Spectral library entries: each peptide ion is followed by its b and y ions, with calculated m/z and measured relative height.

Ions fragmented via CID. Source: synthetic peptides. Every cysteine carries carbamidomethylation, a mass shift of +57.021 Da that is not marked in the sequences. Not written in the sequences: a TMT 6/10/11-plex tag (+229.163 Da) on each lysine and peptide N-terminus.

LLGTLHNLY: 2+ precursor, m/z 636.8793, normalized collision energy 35
    (343.254 10) b1
    (432.779 210) b6^2+
    (456.338 10) b2
    (489.800 999) b7^2+
    (546.267 899) y4
    (614.407 70) b4
    (727.492 170) b5
    (864.550 100) b6

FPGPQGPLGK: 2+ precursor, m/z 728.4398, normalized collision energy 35
    (376.276 60) y1
    (377.239 400) b1
    (433.297 110) y2
    (463.287 140) y7^2+
    (474.291 20) b2
    (491.798 30) y8^2+
    (531.313 90) b3
    (540.324 999) y9^2+
    (546.381 20) y3
    (643.434 210) y4
    (700.456 280) y5
    (756.424 70) b5
    (813.446 50) b6
    (828.514 10) y6
    (925.567 120) y7
    (982.588 70) y8
    (1023.582 30) b8
    (1079.641 989) y9
    (1080.604 410) b9

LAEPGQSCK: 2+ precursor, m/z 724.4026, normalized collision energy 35
    (343.254 110) b1
    (376.276 250) y1
    (414.291 160) b2
    (453.239 80) y6^2+
    (536.306 40) y2
    (543.334 619) b3
    (553.279 40) y8^2+
    (623.338 210) y3
    (640.387 60) b4
    (697.408 60) b5
    (751.397 60) y4
    (808.418 60) y5
    (825.467 170) b6
    (905.471 999) y6
    (1034.514 120) y7
    (1072.529 60) b8
    (1105.551 150) y8

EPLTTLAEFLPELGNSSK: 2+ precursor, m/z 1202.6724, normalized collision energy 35
    (359.213 60) b1
    (376.276 50) y1
    (456.266 40) b2
    (463.308 40) y2
    (550.340 60) y3
    (569.350 50) b3
    (664.383 30) y4
    (670.397 80) b4
    (721.404 120) y5
    (771.445 100) b5
    (817.454 10) y13^2+
    (834.488 120) y6
    (884.529 170) b6
    (918.501 20) y15^2+
    (955.566 180) b7
    (963.531 40) y7
    (975.043 30) y16^2+
    (1023.570 60) y17^2+
    (1060.584 999) y8
    (1084.609 280) b8
    (1173.668 280) y9
    (1231.677 310) b9
    (1320.736 210) y10
    (1344.761 509) b10
    (1449.779 110) y11
    (1520.816 130) y12
    (1570.857 40) b12
    (1633.900 50) y13
    (1683.941 40) b13
    (1734.948 50) y14
    (1835.995 20) y15
    (1949.079 10) y16

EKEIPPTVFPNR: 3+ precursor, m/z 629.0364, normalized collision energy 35
    (358.739 30) b2^2+
    (359.213 30) b1
    (386.215 30) y3
    (415.730 70) y7^2+
    (423.260 879) b3^2+
    (464.256 340) y8^2+
    (479.802 999) b4^2+
    (528.329 130) b5^2+
    (533.283 60) y4
    (576.855 20) b6^2+
    (585.319 60) y10^2+
    (632.352 20) y5
    (676.913 80) b8^2+
    (733.399 60) y6
    (750.447 120) b9^2+
    (763.948 70) y11^2+
    (830.452 180) y7
    (845.513 70) b3
    (855.995 80) b11^2+
    (927.505 559) y8
    (958.597 250) b4
    (1040.589 40) y9